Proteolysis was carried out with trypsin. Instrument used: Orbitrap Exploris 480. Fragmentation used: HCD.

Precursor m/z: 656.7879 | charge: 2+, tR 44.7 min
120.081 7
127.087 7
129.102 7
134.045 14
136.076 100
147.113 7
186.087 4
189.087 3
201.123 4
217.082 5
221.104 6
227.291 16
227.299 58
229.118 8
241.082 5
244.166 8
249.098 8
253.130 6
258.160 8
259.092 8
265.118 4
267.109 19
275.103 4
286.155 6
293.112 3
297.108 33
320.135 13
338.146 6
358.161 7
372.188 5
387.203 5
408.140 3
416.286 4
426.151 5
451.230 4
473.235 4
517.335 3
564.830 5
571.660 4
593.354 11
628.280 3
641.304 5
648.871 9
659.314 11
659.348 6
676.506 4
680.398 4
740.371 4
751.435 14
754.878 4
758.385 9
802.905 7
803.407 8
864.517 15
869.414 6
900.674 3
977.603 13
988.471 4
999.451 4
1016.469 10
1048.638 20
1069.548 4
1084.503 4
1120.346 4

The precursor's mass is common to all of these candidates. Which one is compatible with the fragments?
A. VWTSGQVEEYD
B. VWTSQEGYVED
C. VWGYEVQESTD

Option A, VWTSGQVEEYD.

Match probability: 0.99
Fragment assignments: Imm-Y (136.076), y2 (297.108), y1 (134.045), b6 (659.314), b9 (1016.469), b7 (758.385), a2 (258.160), internal VEE (358.161), b8-H2O (869.414), b2 (286.155), b3 (387.203), y3 (426.151), b6-H2O (641.304), internal SGQV (372.188), a9 (988.471), b7-H2O (740.371), b9-NH3 (999.451), y3-H2O (408.140)